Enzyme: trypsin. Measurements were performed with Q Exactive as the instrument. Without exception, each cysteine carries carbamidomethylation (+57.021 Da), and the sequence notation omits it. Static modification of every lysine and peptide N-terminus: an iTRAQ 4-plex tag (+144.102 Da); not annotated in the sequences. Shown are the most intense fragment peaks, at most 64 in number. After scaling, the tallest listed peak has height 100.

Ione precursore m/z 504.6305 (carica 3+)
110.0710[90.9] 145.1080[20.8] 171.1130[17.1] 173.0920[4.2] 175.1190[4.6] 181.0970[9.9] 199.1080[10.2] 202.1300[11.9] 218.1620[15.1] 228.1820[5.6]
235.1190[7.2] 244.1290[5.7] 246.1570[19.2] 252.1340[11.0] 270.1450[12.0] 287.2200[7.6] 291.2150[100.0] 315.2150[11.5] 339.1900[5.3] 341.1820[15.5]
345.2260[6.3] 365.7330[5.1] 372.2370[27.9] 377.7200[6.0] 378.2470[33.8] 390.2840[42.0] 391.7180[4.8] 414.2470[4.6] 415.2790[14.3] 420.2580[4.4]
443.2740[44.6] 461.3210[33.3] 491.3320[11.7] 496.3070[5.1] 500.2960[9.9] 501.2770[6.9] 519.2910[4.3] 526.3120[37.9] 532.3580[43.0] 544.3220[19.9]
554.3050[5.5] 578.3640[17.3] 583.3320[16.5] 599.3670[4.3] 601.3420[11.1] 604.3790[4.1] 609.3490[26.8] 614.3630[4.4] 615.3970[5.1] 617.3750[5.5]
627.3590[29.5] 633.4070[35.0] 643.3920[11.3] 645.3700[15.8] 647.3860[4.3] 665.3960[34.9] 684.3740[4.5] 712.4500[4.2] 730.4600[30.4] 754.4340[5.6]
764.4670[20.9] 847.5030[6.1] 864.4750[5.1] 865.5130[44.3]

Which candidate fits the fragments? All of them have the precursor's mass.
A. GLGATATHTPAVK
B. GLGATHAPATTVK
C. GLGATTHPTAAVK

GLGATTHPTAAVK, listed as C.

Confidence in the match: 0.99
Peaks accounted for:
m/z 291.2150: y1
m/z 110.0710: imm. H
m/z 443.2740: b4
m/z 532.3580: y4
m/z 390.2840: y2
m/z 526.3120: b5-H2O
m/z 633.4070: y5
m/z 461.3210: y3
m/z 730.4600: y6
m/z 627.3590: b6-H2O
m/z 372.2370: b3
m/z 145.1080: whole tag
m/z 544.3220: b5
m/z 171.1130: internal LG
m/z 645.3700: b6
m/z 341.1820: internal PTAA
m/z 415.2790: a4
m/z 270.1450: internal PTA
m/z 202.1300: b1
m/z 315.2150: b2
m/z 252.1340: internal PTA-H2O
m/z 199.1080: internal PT
m/z 181.0970: internal PT-H2O
m/z 287.2200: a2
m/z 235.1190: internal HP
m/z 244.1290: internal TAA
m/z 617.3750: a6
m/z 365.7330: y6^2
m/z 615.3970: y5-H2O
m/z 391.7180: b7^2
m/z 712.4500: y6-H2O
m/z 173.0920: internal AT